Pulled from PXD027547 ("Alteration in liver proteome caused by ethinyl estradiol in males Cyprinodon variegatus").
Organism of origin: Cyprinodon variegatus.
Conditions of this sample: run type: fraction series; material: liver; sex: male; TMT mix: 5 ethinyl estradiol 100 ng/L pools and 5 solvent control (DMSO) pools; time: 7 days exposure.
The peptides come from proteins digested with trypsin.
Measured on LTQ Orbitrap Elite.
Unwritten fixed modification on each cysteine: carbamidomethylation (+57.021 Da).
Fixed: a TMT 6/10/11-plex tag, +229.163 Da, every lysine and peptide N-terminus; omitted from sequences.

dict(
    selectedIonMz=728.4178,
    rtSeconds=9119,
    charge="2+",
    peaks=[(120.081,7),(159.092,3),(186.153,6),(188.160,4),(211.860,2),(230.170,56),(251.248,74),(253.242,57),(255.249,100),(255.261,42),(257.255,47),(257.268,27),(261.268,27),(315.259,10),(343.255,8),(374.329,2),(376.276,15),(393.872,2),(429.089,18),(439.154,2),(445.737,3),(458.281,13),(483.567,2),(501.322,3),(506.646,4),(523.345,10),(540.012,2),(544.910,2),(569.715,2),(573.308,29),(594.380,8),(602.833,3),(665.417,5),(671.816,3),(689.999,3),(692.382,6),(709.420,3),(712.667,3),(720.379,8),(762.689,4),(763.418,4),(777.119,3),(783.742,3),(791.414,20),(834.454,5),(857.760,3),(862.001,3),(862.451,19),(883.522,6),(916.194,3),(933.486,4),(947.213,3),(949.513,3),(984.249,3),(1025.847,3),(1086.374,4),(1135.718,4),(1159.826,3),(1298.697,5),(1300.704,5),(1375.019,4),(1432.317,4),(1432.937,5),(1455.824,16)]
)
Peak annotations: y1 at 376.276 | y2 at 523.345 | y3 at 594.380 | y4 at 665.417 | y6 at 883.522 | b1 at 343.255 | b2 at 458.281 | b3 at 573.308 | b4 at 720.379 | b5 at 791.414 | b6 at 862.451 | b7 at 933.486 | a1 at 315.259 | a4 at 692.382 | a5 at 763.418 | a6 at 834.454 | precursor at 1455.824 | imm(F) at 120.081 | cleaved tag at 230.170
Proposed sequence: LDDFAAAFK
Assignment confidence: confident, 99%
Mods: only the fixed ones | Molecular formula: C63[13C]8H108N12[15N]2O18 | Theoretical neutral mass: 1454.8175 Da | Precursor error: +2.4 ppm | Share of listed intensity explained: 33% | Cleavages seen: 8 of 8 | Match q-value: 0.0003 | Observed mass: 1454.821 Da | Residues whose order the peaks leave open: none